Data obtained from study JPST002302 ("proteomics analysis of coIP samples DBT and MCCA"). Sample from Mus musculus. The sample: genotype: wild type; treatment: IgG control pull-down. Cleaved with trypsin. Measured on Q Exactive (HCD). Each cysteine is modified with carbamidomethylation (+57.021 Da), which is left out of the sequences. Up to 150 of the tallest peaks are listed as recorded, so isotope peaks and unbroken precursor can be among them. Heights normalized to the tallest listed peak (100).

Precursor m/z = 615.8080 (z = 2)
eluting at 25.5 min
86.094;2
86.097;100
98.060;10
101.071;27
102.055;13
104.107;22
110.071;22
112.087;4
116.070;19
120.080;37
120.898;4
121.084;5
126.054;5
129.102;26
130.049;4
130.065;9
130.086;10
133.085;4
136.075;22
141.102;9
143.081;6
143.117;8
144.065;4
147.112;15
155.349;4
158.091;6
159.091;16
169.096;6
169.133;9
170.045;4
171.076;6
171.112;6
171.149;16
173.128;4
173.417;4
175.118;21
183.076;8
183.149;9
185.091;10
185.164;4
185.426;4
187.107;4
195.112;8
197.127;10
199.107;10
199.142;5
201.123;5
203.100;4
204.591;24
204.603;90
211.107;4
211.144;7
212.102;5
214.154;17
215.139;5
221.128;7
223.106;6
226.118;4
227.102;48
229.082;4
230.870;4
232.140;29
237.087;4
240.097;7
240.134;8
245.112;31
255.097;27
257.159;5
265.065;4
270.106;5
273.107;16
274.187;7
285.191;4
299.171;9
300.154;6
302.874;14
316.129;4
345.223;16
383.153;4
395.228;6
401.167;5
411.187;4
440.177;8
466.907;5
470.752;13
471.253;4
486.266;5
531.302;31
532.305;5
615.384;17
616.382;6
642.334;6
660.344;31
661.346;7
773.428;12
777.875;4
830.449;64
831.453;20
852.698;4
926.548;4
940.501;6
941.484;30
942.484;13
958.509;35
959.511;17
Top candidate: [+42.0106]-TEQGLEWIGR - 75% or something else - 25%
Observed mass: 1229.601 Da
Peak assignments:
y1 175.12
y2 232.14
y3 345.22
y4 531.30
y5 660.34
y6 773.43
y7 830.45
y8 958.51
b1 144.07
b2 273.11
b3 401.17
y1-NH3 158.09
y5-H2O 642.33
y8-H2O 940.50
y8-NH3 941.48
y8-H2O²⁺ 470.75
b2-H2O 255.10
b3-H2O 383.15
b4-H2O 440.18
a1 116.07
a2 245.11
internal-GL-CO 143.12
internal-GL 171.11
internal-QGL 299.17
internal-GLE 300.15
internal-EW 316.13
imm(L/I) 86.10
imm(Q) 101.07
imm(E) 102.06
imm(R-NH3) 112.09
imm(W) 159.09
y8-H2O²⁺ 13C 471.25
y4 13C 532.31
y5 13C 661.35
y7 13C 831.45
y8-NH3 13C 942.48
y8 13C 959.51